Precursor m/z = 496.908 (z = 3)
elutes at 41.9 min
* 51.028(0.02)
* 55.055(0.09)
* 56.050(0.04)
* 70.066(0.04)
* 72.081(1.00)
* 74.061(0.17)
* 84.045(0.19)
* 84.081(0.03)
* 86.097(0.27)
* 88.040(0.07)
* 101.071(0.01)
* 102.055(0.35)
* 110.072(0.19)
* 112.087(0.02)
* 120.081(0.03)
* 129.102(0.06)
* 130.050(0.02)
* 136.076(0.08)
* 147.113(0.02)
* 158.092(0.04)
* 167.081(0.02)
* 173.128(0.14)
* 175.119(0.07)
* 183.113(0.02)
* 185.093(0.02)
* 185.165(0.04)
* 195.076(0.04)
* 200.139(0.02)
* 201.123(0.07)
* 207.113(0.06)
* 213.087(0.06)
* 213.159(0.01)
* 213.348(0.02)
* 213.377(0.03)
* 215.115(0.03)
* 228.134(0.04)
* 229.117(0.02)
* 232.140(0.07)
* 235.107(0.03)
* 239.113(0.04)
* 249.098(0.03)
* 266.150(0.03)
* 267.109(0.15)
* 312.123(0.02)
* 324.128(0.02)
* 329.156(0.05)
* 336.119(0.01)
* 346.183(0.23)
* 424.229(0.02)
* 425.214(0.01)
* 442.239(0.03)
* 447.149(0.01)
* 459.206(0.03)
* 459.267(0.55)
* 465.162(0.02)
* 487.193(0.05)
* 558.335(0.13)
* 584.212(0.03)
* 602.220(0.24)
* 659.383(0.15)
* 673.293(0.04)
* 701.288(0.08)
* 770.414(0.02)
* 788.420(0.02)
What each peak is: 175.119 y1+; 232.140 y2+; 346.183 y3+; 459.267 y4+; 558.335 y5+; 659.383 y6+; 788.420 y7+; 267.109 b2+; 324.128 b3+; 487.193 b4+; 602.220 b5+; 701.288 b6+; 158.092 y1-NH3+; 215.115 y2-NH3+; 329.156 y3-NH3+; 442.239 y4-NH3+; 770.414 y7-H2O+; 249.098 b2-H2O+; 584.212 b5-H2O+; 239.113 a2+; 673.293 a6+; 173.128 int. TV-CO; 183.113 int. TV-H2O; 185.165 int. VL-CO; 200.139 int. LN-CO; 201.123 int. TV; 213.159 int. VL; 228.134 int. LN; 229.117 int. VE; 336.119 int. GYD; 465.162 int. EGYD; 72.081 immonium V; 74.061 immonium T; 84.045 immonium E-H2O; 86.097 immonium L/I; 88.040 immonium D; 102.055 immonium E; 110.072 immonium H; 112.087 immonium R-NH3; 136.076 immonium Y
Proposed sequence: HEGYDVETVLNGR (secure, 99%)
From protein: OmpR family (FTRO_0060220, A0A3F3H287) | Taxon: Fructobacillus tropaeoli | Observed mass: 1487.702 Da | Order not shown by the fragments: H1-E2

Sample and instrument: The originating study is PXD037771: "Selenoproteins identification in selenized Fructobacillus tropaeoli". The sample is from Fructobacillus tropaeoli. Recorded for this sample: strain: CRL 2034; material: cell-free extract; medium: MRSf; time: 24 h growth; extract: size-exclusion chromatography selenium peak fraction, trypsin digest. Protein cleavage by trypsin. Acquisition: HCD on Q Exactive HF.